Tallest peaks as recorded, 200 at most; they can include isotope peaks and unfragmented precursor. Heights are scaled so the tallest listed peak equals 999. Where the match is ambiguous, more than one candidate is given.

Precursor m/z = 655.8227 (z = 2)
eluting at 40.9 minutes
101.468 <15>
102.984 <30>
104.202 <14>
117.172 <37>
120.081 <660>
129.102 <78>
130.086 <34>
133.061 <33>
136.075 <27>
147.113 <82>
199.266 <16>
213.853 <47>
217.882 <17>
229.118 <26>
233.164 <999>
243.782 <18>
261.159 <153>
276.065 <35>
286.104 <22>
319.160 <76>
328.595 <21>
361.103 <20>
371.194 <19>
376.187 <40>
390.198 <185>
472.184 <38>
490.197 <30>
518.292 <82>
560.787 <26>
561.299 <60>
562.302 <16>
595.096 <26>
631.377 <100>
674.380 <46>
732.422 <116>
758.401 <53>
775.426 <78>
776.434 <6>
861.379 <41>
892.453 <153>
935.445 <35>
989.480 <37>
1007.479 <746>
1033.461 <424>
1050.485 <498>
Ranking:
* FIDC(+57.02)TLK(+43.01)AGDK (prob. 0.90)
Backbone bonds with an ion: 8 of 10
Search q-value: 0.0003
Protein's organism: Mus musculus
Precursor neutral mass: 1309.631 Da
Peak assignments: 233.164 a2, 120.081 F immonium, 1050.485 y9, 1033.461 y9-NH3, 390.198 y4, 261.159 b2, 147.113 y1, 129.102 y1-H2O, 775.426 y7, 319.160 y3, 561.299 y5, 758.401 y7-NH3, 674.380 y6, 376.187 b3, 276.065 internal-DC(+57.02), 130.086 y1-NH3, 490.197 internal-IDC(+57.02)T, 229.118 internal-ID, 562.302 y5 isotope, 776.434 y7 isotope

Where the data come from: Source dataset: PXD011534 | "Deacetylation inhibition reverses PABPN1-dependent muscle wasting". The biological material was derived from Mus musculus. Sample details: genotype: PABPN1 knockdown (shRNA); extract: acetyl-lysine peptide enrichment. Peptides were produced with trypsin as the protease. Acquired on Q Exactive.